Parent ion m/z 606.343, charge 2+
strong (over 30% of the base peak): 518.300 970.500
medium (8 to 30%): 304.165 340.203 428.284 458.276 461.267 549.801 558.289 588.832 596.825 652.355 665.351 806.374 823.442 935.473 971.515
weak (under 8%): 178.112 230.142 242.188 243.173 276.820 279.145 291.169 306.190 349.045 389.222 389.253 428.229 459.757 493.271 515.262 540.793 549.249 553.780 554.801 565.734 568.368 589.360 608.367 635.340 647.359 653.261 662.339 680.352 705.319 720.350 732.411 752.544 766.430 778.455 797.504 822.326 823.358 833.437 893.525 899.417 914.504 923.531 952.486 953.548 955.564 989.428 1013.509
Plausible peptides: {"LKFGTFGGLGSK": "99%"}
Modified residues: none
Theoretical neutral mass: 1210.6710 Da
Backbone bonds with an ion: 7 of 11
Ion assignments:
  291.17 y3+
  461.27 y5+
  518.30 y6+
  665.35 y7+
  823.44 y9+
  970.50 y10+
  549.80 y11++
  242.19 b2+
  389.25 b3+
  647.36 y7-H2O+
  952.49 y10-H2O+
  540.79 y11-H2O++

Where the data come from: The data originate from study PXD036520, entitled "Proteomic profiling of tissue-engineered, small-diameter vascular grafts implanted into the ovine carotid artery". The sample was prepared from Ovis aries. Cleavage enzyme: trypsin. Instrument for these spectra: timsTOF Pro.